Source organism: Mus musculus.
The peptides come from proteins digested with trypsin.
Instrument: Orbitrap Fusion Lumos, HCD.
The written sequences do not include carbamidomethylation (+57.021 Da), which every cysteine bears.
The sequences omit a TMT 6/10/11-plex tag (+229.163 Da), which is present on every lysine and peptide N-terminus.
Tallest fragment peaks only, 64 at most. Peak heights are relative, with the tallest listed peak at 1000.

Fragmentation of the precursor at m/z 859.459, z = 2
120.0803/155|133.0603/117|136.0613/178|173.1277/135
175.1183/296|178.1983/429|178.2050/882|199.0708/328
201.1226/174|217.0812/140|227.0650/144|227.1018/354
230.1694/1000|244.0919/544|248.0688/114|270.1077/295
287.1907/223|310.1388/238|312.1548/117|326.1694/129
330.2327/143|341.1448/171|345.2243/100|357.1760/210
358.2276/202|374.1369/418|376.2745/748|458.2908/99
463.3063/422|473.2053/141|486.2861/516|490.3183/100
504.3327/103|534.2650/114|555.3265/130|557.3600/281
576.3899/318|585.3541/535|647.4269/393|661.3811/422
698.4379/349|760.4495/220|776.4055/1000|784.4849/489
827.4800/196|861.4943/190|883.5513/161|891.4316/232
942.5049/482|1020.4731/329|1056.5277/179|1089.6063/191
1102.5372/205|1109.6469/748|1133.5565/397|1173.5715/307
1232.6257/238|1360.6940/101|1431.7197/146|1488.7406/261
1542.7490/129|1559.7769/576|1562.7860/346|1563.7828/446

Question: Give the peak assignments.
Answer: 175.1183 [y1] | 345.2243 [y3] | 776.4055 [y7] | 891.4316 [y8] | 1020.4731 [y9] | 1133.5565 [y10] | 1232.6257 [y11] | 1360.6940 [y12] | 1431.7197 [y13] | 287.1907 [b1] | 358.2276 [b2] | 486.2861 [b3] | 585.3541 [b4] | 698.4379 [b5] | 827.4800 [b6] | 942.5049 [b7] | 1102.5372 [b8] | 1173.5715 [b9] | 330.2327 [a2] | 458.2908 [a3] | 557.3600 [a4] | 230.1694 [cleaved tag]

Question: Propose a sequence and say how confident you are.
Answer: {"GAQVIEN[+0.9840]CAVTGIR": 0.99}

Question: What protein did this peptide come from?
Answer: Sarcosine dehydrogenase, mitochondrial (Sardh, Q99LB7), residues 229 to 242.

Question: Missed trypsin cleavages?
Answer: Zero.